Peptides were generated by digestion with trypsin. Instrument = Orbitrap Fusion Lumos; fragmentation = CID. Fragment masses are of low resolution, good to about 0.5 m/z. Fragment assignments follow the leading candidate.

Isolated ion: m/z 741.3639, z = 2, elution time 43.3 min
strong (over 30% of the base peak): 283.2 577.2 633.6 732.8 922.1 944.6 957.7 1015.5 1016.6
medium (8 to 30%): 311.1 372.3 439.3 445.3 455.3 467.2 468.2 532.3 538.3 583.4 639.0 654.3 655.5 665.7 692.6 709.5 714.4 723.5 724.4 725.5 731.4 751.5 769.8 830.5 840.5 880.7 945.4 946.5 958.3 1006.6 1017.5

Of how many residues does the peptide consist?
Number of residues: 14.

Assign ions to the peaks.
y4 at 372.3, y7 at 731.4, y8 at 830.5, y9 at 944.6, y10 at 1015.5, y11++ at 577.2, y12++ at 633.6, b4 at 467.2, b5 at 538.3, b7 at 751.5, y3-H2O at 283.2, y7-NH3 at 714.4, a4 at 439.3, precursor-H2O++ at 732.8, y9 13C at 945.4, y10 13C at 1016.6

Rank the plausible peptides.
TDLHANVETEAGPK
Est. probability: 99%